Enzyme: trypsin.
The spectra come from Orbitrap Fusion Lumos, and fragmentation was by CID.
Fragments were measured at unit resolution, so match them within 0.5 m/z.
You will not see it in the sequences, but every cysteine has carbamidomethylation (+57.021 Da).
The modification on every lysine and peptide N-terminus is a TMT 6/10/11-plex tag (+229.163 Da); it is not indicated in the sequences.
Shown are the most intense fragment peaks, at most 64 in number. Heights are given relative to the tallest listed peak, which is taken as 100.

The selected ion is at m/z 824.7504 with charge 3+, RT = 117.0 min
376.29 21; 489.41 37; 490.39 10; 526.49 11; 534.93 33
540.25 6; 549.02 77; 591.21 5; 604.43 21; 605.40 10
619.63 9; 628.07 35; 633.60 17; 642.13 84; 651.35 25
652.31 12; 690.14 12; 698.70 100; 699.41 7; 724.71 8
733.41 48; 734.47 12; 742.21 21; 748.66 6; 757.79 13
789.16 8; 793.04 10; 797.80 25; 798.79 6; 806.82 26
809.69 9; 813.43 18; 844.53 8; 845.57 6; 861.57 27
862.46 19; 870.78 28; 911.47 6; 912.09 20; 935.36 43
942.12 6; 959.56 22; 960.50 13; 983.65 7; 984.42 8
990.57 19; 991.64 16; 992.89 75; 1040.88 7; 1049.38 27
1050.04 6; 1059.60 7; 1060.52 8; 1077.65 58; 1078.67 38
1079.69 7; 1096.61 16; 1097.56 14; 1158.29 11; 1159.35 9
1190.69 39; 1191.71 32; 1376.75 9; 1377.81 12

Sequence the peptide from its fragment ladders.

The precursor's neutral mass is 2471.229 Da, given m/z 824.7504 and charge 3+.

The y series is read from the C-terminus and starts from water plus a proton (19.018):
y1 376.29: +357.27 = K(+229.16)
y2 489.41: +113.12 = L/I
y3 604.43: +115.02 = D
y4 733.41: +128.98 = E
y5 861.57: +128.16 = Q
y6 990.57: +129.00 = E
y7 1077.65: +87.08 = S
y8 1190.69: +113.04 = L/I
y9 1376.75: +186.06 = W
Remainder from the last y ion to MH+: 1095.49 = an unresolved gap

The b series goes from the N-terminus, and its starting value is a proton (1.007):
b(n) 651.35: +650.34 = an unresolved gap
b(n) 959.56: +308.21 = an unresolved gap
b(n) 1096.61: +137.05 = H

Together the steps give <gap 650.34><gap 308.21>HWLSEQEDLK, with each open stretch written as its mass. Any L could be I.

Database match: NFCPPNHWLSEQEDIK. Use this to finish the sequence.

Gap 650.34 -> (tmt)-NFC(cam) (650.305)
Gap 308.21 -> PPN (308.148)
Total: 2471.231 Da calculated, 2471.229 Da from the precursor.

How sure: confident
Assignments: 376.29 y1; 489.41 y2; 490.39 y2 M+1; 549.02 b7(2+); 604.43 y3; 605.40 y3 M+1; 642.13 b8(2+); 651.35 b3; 652.31 b3 M+1; 698.70 b9(2+); 733.41 y4; 734.47 y4 M+1; 742.21 b10(2+); 757.79 y10(2+); 806.82 b11(2+); 844.53 y5-17; 861.57 y5; 862.46 y5 M+1; 870.78 b12(2+); 911.47 y13(2+); 935.36 b13(2+); 959.56 b6; 960.50 b6 M+1; 983.65 b14-18(2+); 990.57 y6; 992.89 b14(2+); 1049.38 b15(2+); 1059.60 y7-18; 1060.52 y7-17; 1077.65 y7; 1078.67 y7 M+1; 1096.61 b7; 1097.56 b7 M+1; 1190.69 y8; 1191.71 y8 M+1; 1376.75 y9